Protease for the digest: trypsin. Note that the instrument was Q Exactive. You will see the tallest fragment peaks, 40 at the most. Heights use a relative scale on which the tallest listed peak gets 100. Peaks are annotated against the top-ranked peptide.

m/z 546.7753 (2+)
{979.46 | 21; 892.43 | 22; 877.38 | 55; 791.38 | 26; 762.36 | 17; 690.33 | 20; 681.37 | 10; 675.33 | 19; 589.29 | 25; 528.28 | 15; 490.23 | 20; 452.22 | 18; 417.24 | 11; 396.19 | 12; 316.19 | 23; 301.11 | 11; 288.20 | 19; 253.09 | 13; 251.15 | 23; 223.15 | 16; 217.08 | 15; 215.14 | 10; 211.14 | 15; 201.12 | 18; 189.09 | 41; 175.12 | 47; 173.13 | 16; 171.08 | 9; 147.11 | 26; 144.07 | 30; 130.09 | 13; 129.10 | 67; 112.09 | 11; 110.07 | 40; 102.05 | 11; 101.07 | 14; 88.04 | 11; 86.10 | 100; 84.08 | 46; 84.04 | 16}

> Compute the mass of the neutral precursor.
It is 1091.536 Da, since (m/z − 1.00728) × 2 gives that value.

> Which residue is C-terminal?
R = arginine.

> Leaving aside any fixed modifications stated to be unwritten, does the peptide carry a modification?
Nope.

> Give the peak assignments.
[(175.12, "y1 +R"), (452.22, "y3 +YN"), (589.29, "y4 +H"), (690.33, "y5 +T"), (791.38, "y6 +T"), (396.19, "y6^2"), (892.43, "y7 +T"), (979.46, "y8 +S"), (490.23, "y8^2"), (201.12, "b2 +IS"), (173.13, "a2"), (171.08, "int(ST-18)"), (189.09, "int(ST)"), (86.10, "Imm-L/I"), (110.07, "Imm-H"), (112.09, "Imm-R-17")]

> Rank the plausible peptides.
ISTTTHYNR
ID confidence: 0.99

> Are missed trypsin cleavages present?
No.

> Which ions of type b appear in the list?
b2.

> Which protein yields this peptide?
Receptor-type tyrosine-protein phosphatase zeta (PTPRZ1, F7DJJ9, Macaca mulatta), residues 461 to 469 (other genes whose proteins hold it: 1).